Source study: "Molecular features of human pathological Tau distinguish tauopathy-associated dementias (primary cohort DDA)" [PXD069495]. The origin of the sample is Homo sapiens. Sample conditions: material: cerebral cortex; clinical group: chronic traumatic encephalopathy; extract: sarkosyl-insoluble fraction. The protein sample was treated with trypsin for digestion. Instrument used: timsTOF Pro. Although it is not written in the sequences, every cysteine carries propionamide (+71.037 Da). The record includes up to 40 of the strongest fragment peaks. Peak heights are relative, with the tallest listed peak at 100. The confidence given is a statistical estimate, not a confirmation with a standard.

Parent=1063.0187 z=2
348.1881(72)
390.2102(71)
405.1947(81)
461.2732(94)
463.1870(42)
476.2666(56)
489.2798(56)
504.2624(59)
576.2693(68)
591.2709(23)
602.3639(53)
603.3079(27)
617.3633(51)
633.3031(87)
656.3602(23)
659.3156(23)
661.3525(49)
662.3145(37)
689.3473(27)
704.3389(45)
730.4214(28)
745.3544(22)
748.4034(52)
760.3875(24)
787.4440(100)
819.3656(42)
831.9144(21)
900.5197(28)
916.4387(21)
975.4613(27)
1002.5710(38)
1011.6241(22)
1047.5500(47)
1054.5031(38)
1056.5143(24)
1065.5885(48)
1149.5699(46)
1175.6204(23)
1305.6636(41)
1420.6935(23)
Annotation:
390.2102	y3
463.1870	b4
489.2798	y4
576.2693	b5
602.3639	y5
730.4214	y6
787.4440	y7
831.9144	y15++
900.5197	y8
1054.5031	prec-NH3++
1175.6204	y10
Interpretation: EADFLGGMECTLGQIVSQR
Assignment confidence: almost certain
PTMs: only the fixed ones | Chemical formula: C89H145N25O31S2 | Share of listed intensity explained: 30% | Cleavages seen: 9 of 18 | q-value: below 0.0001 | Protein: Copine-4 (CPNE4, Q96A23) | Taxon: Homo sapiens | Observed mass: 2124.023 Da
Probable co-eluting peptide: FAWVEADGVNCIMGVLSNK, 2+, precursor 1062.52. Ions: y3 348.1881, b3 405.1947, y4 461.2732, b4 504.2624, y6 617.3633, b5 633.3031, b6 704.3389, y7 748.4034, b7 819.3656, b9 975.4613, y12 1305.6636, y13 1420.6935